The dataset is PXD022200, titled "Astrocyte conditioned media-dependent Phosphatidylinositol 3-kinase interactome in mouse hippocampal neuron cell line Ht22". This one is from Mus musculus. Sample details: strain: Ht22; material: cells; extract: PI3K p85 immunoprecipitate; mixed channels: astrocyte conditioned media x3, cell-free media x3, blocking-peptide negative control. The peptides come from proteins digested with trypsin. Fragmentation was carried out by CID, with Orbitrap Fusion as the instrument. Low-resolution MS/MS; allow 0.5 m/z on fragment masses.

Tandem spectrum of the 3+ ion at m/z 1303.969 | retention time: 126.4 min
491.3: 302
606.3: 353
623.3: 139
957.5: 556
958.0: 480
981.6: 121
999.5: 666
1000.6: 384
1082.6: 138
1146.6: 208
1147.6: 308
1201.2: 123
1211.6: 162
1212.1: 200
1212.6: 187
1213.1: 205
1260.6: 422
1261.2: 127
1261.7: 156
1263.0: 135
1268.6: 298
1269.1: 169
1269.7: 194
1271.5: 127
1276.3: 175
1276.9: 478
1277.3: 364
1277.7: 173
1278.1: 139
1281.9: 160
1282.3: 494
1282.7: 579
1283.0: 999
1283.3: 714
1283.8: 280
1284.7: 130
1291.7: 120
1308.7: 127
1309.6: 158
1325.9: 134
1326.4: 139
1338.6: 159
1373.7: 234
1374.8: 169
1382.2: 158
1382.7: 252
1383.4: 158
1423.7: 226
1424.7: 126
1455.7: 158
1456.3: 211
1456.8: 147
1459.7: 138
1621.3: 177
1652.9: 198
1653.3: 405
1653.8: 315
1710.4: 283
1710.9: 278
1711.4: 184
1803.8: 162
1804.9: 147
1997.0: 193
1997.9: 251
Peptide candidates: {"(+304.21)-ADN(+0.98)NFNK(+304.21)EQQN(+0.98)AFYEILNM(+15.99)PNLNEEQR": "40%", "(+304.21)-ADN(+0.98)NFNK(+304.21)EQ(+0.98)QNAFYEILNM(+15.99)PNLNEEQR": "10%", "(+304.21)-ADN(+0.98)NFNK(+304.21)EQQ(+0.98)NAFYEILNM(+15.99)PNLNEEQR": "10%", "(+304.21)-ADN(+0.98)NFN(+0.98)K(+304.21)EQQNAFYEILNM(+15.99)PNLNEEQR": "5%"}
The doubt is over which residue is modified.
Measured neutral mass: 3908.885 Da
Identified fragments, taking the likeliest candidate: {"y8+": 999.5, "b11++": 957.5, "y10+": 1260.6, "y8+ isotope": 1000.6, "b3+": 606.3, "b2+": 491.3, "y25++": 1710.4, "b18++": 1382.7, "y16+ isotope": 1997.9, "y11+": 1373.7, "b19++ or y21-H2O++": 1456.3, "y9+": 1146.6, "b15++": 1213.1, "y24++ or b9-H2O+": 1652.9, "y16+": 1997.0, "y11+ isotope": 1374.8, "b16++": 1269.1, "b17++": 1325.9}